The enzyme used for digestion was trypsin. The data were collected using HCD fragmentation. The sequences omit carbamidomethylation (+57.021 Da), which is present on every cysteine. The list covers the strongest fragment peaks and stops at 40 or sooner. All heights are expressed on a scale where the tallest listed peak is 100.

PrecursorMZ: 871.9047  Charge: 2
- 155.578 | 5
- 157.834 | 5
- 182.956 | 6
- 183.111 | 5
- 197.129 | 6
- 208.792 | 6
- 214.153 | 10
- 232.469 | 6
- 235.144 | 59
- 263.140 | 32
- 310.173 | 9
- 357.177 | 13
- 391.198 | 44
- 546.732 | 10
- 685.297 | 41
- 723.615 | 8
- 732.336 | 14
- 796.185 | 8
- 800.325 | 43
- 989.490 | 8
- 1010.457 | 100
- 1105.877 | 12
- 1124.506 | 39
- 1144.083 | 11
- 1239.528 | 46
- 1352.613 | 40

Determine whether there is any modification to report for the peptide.
None.

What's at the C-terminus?
The residue is lysine (K).

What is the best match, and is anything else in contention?
YVQLDNPIDCAGSYK
Est. probability: 99%

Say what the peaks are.
310.173: y2
685.297: y6
800.325: y7
1010.457: y9
1124.506: y10
1239.528: y11
1352.613: y12
263.140: b2
391.198: b3
732.336: y13-NH3^2
235.144: a2
357.177: internal QLD